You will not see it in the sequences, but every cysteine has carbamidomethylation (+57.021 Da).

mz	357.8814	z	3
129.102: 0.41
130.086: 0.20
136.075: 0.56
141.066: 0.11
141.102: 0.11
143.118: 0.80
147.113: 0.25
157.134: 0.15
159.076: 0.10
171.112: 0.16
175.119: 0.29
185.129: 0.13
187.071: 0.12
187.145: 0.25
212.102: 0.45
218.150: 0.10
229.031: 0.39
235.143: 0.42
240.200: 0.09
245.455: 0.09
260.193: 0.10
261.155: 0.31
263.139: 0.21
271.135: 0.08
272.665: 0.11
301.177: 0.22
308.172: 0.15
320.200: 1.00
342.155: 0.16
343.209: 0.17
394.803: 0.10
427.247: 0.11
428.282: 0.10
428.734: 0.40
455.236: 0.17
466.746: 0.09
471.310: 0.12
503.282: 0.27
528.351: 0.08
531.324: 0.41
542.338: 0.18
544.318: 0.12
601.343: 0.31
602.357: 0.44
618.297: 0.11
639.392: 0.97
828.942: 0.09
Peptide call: AVYVPAKPAR
Assignment confidence: confident, 99%
Modified residues: none
Chemical formula: C50H82N14O12
Monoisotopic mass: 1070.6237 Da
Source protein: SH3 and multiple ankyrin repeat domains protein 2 (SHANK2, Q9UPX8)
Location: 999-1008
Taxon: Homo sapiens
Residues the ladder does not order: A1-V2, Y3-V4, P8-A9
Fragment matches: {"imm Y": 136.075, "a2": 143.118, "b2": 171.112, "y1": 175.119, "y6^2": 320.200, "y3": 343.209, "y4": 471.310, "y5": 542.338, "y6": 639.392}

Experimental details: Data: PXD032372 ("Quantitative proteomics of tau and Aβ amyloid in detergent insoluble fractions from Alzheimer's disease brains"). Source organism: Homo sapiens. Conditions of this sample: material: frontal cortex; clinical group: Alzheimer's disease. Cleavage enzyme: trypsin. The measurements used Orbitrap Eclipse as the mass spectrometer and HCD for fragmentation.